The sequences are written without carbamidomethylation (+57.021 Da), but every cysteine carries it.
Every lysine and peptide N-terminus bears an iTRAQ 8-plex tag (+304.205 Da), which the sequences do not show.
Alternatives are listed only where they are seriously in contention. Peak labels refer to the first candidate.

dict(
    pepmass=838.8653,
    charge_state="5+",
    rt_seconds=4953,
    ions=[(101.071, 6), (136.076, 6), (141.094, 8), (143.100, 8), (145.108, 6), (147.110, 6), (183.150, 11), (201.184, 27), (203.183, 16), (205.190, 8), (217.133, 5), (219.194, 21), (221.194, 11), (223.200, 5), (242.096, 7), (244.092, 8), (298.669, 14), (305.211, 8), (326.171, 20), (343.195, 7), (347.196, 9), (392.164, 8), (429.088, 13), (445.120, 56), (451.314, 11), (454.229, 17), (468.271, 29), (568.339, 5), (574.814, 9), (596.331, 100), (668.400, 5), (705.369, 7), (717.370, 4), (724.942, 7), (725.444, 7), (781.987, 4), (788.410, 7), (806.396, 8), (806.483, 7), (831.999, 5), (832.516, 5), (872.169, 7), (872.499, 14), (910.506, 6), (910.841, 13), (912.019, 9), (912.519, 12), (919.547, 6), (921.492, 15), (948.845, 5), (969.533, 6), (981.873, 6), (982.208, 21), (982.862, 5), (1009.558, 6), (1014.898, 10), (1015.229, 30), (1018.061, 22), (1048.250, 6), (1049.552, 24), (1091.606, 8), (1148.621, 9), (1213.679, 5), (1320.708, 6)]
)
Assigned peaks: 596.331 -> b2 | 1015.229 -> y20 3+ 13C | 468.271 -> b1 | 1049.552 -> b6 | 1018.061 -> y14 2+ | 982.208 -> y19 3+ 13C | 326.171 -> int(PLD) | 454.229 -> int(QPLD) | 921.492 -> b5 | 872.499 -> y16 3+ 13C | 910.841 -> y17 3+ 13C | 912.519 -> y12 2+ 13C | 451.314 -> y1 | 1014.898 -> y20 3+ | 912.019 -> y12 2+ | 1148.621 -> b7 | 305.211 -> tag ion | 244.092 -> int(DQ) | 1091.606 -> y15 2+ | 872.169 -> y16 3+ | 725.444 -> y9 2+ 13C | 724.942 -> y9 2+ | 806.483 -> b4 | 101.071 -> imm. Q | 136.076 -> imm. Y | 1009.558 -> y14-NH3 2+ | 969.533 -> y13 2+ | 981.873 -> y19 3+ | 919.547 -> y5 | 910.506 -> y17 3+ | 668.400 -> y8 2+ | 568.339 -> a2 | 948.845 -> y18 3+ | 831.999 -> y11 2+
Leading candidate: YQPLDQVVVDDKFPDCTLLLRFPELEK (99%)
Formula: C171[13C]21H305N44[15N]3O54S | Source protein: Ribonuclease H2 subunit B (Rnaseh2b, Q5XI96) | Measured neutral mass: 4189.290 Da

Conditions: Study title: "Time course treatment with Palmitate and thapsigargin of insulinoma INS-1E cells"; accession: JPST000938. Biological source: Rattus rattus. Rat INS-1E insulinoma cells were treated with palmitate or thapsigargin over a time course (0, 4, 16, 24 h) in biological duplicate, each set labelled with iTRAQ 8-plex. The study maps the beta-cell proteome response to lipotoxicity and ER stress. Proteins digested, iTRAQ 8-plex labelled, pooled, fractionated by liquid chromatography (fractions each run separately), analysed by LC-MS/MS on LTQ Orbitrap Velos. The sample: material: INS-1E insulinoma cells; strain: INS-1E. The proteins were cleaved with trypsin. Tandem mass spectra were obtained on LTQ Orbitrap Velos by means of HCD fragmentation.